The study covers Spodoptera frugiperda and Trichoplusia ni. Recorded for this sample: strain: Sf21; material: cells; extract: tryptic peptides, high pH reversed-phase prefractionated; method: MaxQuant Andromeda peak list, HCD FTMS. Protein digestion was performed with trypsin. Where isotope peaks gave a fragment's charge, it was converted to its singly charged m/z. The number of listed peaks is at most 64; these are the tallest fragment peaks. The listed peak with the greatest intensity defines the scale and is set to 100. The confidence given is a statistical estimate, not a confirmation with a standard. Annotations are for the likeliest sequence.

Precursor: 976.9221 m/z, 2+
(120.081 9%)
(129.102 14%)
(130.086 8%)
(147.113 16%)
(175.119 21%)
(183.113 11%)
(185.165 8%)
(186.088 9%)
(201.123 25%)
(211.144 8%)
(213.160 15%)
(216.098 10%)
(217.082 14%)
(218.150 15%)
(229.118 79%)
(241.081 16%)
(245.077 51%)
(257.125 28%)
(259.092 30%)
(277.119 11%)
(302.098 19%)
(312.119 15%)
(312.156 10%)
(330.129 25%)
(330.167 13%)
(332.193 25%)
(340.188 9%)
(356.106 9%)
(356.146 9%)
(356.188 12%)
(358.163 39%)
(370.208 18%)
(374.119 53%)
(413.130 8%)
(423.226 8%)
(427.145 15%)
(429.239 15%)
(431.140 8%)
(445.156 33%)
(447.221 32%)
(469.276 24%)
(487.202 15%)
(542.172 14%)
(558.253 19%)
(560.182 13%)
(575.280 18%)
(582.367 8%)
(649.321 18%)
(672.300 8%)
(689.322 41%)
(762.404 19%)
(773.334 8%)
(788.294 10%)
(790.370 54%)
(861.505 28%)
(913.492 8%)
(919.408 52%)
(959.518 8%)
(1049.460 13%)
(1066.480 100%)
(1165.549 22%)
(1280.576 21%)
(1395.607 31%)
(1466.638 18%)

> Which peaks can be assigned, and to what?
ion	m/z
y_1 +K	147.113
y_2 +A	218.150
y_3 +N	332.193
y_4 +N(deam)	447.221
y_5 +Q	575.280
y_6 +N	689.322
y_7 +T	790.370
y_8 +E	919.408
y_9 +F	1066.480
y_10 +V	1165.549
y_11 +D	1280.576
y_12 +D	1395.607
y_13 +A	1466.638
b_2 +ID	229.118
b_3 +E	358.163
b_4 +E	487.202
b_7 +ADD	788.294
y_1-H2O	129.102
y_1-NH3	130.086
y_5-NH3	558.253
y_6-NH3	672.300
y_9-NH3	1049.460
a_2	201.123
a_3	330.167
internal NA	186.088
internal TN	216.098
internal DE-CO	217.082
internal EE-H2O	241.081
internal DE	245.077
internal EE	259.092
internal FE	277.119
internal ADD	302.098
internal EEA-H2O	312.119
internal EEA	330.129
internal DEE-H2O	356.106
internal DEE	374.119
internal EADD	431.140
internal DEEA	445.156
immonium F	120.081

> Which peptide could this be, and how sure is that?
- IDEEADDVFETNQN(deam)NAK: 0.90
- IDEEADDVFETNQNN(deam)AK: 0.10
The site of the modification is ambiguous.

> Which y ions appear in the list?
y1, y2, y3, y4, y5, y6, y7, y8, y9, y10, y11, y12 and y13.

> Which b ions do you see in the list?
b2, b3, b4 and b7.

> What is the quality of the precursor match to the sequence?
The m/z calculates to 976.9214, so the error is +0.7 ppm.